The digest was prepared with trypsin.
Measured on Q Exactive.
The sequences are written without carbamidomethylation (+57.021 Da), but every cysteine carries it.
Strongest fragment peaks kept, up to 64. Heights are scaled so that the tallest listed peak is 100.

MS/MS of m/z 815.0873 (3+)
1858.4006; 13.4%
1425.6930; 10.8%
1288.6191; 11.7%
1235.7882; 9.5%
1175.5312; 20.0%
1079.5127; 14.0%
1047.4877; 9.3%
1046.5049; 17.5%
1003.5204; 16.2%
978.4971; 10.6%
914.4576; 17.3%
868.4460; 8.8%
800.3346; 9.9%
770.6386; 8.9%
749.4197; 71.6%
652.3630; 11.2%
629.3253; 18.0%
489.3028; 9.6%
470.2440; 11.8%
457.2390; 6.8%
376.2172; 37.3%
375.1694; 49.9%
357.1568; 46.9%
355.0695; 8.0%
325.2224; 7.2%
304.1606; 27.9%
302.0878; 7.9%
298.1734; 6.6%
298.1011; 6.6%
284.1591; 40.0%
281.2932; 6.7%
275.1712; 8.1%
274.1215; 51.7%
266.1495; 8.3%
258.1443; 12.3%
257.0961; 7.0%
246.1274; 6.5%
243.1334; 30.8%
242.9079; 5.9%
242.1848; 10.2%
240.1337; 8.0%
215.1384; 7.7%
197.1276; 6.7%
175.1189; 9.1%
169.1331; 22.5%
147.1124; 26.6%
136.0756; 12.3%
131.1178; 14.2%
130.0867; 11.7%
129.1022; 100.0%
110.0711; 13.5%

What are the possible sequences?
{"ICTIKPVTNQIECHPYLTQK": "secure, 99%"}

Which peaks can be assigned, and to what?
110.0711 immonium H | 129.1022 y1-H2O | 130.0867 y1-NH3 | 136.0756 immonium Y | 147.1124 y1 | 169.1331 int PV-CO | 197.1276 int PV | 215.1384 int TI | 242.1848 int IK | 243.1334 int IE | 246.1274 a2 | 258.1443 y2-NH3 | 274.1215 b2 | 275.1712 y2 | 298.1734 int PVT | 325.2224 int KPV | 357.1568 b3-H2O | 375.1694 b3 | 376.2172 y3 | 457.2390 int TNQI | 470.2440 b4-H2O | 489.3028 y4 | 652.3630 y5 | 749.4197 y6 | 914.4576 y15++ | 978.4971 y16++ | 1046.5049 y8 | 1175.5312 y9 | 1288.6191 y10